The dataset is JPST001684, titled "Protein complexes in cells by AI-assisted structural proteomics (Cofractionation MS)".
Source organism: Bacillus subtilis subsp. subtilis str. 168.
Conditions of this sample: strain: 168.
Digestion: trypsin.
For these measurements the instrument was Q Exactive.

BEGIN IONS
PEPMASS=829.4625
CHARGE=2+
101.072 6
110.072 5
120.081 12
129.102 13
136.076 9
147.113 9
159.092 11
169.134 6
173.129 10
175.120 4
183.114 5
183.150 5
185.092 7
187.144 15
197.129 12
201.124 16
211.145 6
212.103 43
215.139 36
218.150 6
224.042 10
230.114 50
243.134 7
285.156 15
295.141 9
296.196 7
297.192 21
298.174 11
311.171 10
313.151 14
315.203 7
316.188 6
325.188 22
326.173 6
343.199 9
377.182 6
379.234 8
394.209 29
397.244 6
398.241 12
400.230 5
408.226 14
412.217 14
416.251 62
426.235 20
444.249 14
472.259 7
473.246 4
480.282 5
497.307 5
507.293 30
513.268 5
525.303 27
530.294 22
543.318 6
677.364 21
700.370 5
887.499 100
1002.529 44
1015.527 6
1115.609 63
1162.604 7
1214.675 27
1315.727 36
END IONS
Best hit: GATITVIDPIFNPTAK
Estimated confidence: firm, 99%
Alternative assignments: none close
Mods: none
Molecular formula: C76H124N18O23
Calculated monoisotopic mass: 1656.9087 Da
Intensity explained: 74%
Bonds covered: 11 of 15
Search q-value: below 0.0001
Protein: Probable oxidoreductase YyaE (yyaE, P37519)
Observed mass: 1656.910 Da
Order not shown by the fragments: G1-T3, P9-I10, P13-T14
Interpreted peaks:
101.07	a2
120.08	Imm-F
129.10	y1-H2O
147.11	y1
183.15	PI-CO internal
187.14	TI-CO internal
197.13	TI-H2O internal
201.12	y2-NH3
211.15	PI internal
212.10	b3-H2O
215.14	TI internal
218.15	y2
230.11	b3
295.14	NPT-H2O internal
298.17	TIT-H2O internal
313.15	NPT internal
315.20	a4
316.19	TIT internal
325.19	b4-H2O
326.17	IDP internal
343.20	b4
398.24	y4-H2O
416.25	y4
426.24	b5-H2O
444.25	b5
472.26	PIFN internal
513.27	y5-NH3
525.30	b6-H2O
530.29	y5
543.32	b6
677.36	y6
887.50	y8
1002.53	y9
1115.61	y10
1214.68	y11
1315.73	y12